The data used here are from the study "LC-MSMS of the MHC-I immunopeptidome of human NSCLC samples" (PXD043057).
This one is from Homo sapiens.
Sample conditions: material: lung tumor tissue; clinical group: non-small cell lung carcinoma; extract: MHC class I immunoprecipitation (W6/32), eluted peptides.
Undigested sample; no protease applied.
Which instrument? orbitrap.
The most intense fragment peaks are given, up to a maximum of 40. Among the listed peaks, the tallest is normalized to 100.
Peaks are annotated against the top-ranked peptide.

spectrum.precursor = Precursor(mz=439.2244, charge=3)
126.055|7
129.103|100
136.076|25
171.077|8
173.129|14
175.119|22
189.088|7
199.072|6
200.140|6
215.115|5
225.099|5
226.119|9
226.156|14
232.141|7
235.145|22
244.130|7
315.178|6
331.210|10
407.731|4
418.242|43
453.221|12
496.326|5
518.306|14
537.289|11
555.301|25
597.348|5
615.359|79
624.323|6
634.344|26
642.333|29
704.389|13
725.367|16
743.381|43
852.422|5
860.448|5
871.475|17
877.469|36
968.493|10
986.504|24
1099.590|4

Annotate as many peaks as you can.
175.119 = y1, 189.088 = a2, 199.072 = b2-H2O, 215.115 = y2-NH3, 226.119 = int SVG-H2O, 232.141 = y2, 244.130 = int SVG, 331.210 = y3, 418.242 = y4, 537.289 = y5-H2O, 555.301 = y5, 624.323 = y6-H2O, 642.333 = y6, 725.367 = y7-H2O, 743.381 = y7, 871.475 = y8, 968.493 = y9-H2O, 986.504 = y9, 1099.590 = y10

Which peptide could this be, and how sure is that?
  ESLDKTSHSVGR	very high

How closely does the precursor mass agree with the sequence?
The calculated m/z equals 439.2249; accordingly, the error equals -1.1 ppm.